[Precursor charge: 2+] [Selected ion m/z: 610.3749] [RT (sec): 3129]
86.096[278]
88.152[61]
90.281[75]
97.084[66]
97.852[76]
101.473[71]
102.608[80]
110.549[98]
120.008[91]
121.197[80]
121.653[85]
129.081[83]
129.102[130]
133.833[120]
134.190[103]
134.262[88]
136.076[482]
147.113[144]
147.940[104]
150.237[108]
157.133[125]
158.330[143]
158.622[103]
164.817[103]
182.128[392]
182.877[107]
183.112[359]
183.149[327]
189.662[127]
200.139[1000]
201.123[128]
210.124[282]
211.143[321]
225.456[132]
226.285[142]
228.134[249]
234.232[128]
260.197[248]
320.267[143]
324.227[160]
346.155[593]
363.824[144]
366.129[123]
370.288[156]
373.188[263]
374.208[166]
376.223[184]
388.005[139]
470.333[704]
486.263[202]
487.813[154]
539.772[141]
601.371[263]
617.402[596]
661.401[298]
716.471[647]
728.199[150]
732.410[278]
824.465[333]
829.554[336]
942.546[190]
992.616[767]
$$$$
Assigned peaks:
86.096 → imm L/I
129.102 → y1-18
136.076 → imm Y
147.113 → y1
183.149 → int(PL-28)
200.139 → a2
210.124 → b2-18
211.143 → int(PL)
228.134 → b2
260.197 → y2
324.227 → int(PLI)
373.188 → b3-18
376.223 → int(VYI)
470.333 → y4
601.371 → p-18(2+)
617.402 → y5
716.471 → y6
732.410 → b6-18
829.554 → y7
942.546 → b8-18
992.616 → y8
Match: QVYIVFPLIK
Certainty: 99%
Modified residues: none
Calculated monoisotopic mass: 1218.7376 Da
Precursor error: -2.0 ppm
Explained intensity: 56%
Bond coverage: 7 of 9
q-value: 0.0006
Measured neutral mass: 1218.735 Da

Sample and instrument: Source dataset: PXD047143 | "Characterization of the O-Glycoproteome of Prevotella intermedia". The sample is from Prevotella intermedia ATCC 25611 = DSM 20706. Sample details: strain: ATCC 25611. Protein cleavage by trypsin. The peptides were measured on Orbitrap Fusion Lumos.